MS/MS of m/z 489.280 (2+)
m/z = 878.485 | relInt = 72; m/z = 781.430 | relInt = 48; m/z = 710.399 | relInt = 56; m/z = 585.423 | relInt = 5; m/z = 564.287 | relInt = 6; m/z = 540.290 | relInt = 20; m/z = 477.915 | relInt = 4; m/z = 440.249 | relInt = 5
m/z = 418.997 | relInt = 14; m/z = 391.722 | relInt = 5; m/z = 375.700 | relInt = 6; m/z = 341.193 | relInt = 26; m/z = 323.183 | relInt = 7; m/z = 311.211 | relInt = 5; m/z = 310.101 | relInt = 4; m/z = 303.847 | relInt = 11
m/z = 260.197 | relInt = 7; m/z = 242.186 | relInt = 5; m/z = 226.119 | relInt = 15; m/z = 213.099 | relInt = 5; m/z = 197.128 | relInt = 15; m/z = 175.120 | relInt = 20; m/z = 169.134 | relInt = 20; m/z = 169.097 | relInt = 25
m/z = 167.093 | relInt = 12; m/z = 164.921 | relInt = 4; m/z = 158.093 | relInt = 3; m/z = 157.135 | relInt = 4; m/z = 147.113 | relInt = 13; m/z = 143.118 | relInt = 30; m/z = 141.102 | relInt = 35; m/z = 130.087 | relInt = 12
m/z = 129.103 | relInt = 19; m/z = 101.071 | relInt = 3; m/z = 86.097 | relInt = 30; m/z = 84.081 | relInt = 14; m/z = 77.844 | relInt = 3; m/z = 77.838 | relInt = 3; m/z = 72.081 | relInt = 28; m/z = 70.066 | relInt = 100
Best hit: VPAGLAQH(+57.02)K
How sure: 0.90
Also possible: none in contention
Calculated monoisotopic mass: 976.5454 Da
Intensity explained: 78%
Bonds covered: 6 of 8
Source protein: Decorin (Dcn, P28654)
Taxon: Mus musculus
Precursor neutral mass: 976.545 Da
Residues the ladder does not order: G4-L5, A6-Q7
Marked peaks: 147.113 [y1], 341.193 [y2], 540.290 [y4], 710.399 [y6], 781.430 [y7], 878.485 [y8], 197.128 [b2], 129.103 [y1-H2O], 130.087 [y1-NH3], 323.183 [y2-H2O], 169.134 [a2], 141.102 [PA-CO internal], 169.097 [PA internal], 226.119 [PAG internal], 70.066 [immonium P], 72.081 [immonium V], 84.081 [immonium K-NH3], 86.097 [immonium L/I], 101.071 [immonium Q]

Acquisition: The sample is from Mus musculus. Recorded for this sample: strain: C57BL/6; material: knee joint cartilage; health: osteoarthritis (anterior cruciate ligament transection). The proteins were cleaved with trypsin. For these measurements the instrument was Q Exactive HF.